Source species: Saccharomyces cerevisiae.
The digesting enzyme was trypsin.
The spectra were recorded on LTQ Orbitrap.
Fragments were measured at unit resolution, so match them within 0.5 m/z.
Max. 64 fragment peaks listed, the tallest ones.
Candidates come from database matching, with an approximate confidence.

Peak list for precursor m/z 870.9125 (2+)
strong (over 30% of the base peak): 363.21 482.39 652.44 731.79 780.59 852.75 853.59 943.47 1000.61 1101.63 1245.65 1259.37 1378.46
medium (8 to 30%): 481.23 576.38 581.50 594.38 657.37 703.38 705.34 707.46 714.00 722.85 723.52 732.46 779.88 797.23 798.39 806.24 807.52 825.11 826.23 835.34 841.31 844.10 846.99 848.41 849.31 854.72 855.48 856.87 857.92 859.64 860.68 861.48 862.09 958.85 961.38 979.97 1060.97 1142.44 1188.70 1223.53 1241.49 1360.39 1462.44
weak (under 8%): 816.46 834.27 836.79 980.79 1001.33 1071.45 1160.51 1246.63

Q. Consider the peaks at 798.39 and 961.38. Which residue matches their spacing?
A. The gap is 162.99, which matches tyrosine (Y), residue mass 163.06.

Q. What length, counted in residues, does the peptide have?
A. A total of 16 residues.

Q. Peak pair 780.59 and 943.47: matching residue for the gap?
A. The two peaks differ by 162.88; this matches tyrosine (Y), residue mass 163.06.

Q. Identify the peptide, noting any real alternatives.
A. {"FMGC(cam)GSTGYQAVLSTR(+6)": "99%"}

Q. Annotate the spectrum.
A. y4 482.39, y5 581.50, y6 652.44, y13^2 703.38, y14^2 731.79, y7 780.59, b8 798.39, parent-H2O^2 862.09, y8 943.47, b9 961.38, y9 1000.61, b10-H2O 1071.45, y10 1101.63, b11-H2O 1142.44, b11 1160.51, y11 1188.70, b12-H2O 1241.49, y12 1245.65, y12 iso1 1246.63

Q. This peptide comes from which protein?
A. Lipid droplet-associated triacylglycerol lipase (YPR147C, Q06522), residues 188 to 203.

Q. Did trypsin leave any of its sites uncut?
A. None.

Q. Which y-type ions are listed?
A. y4, y5, y6, y7, y8, y9, y10, y11, y12, y13 and y14.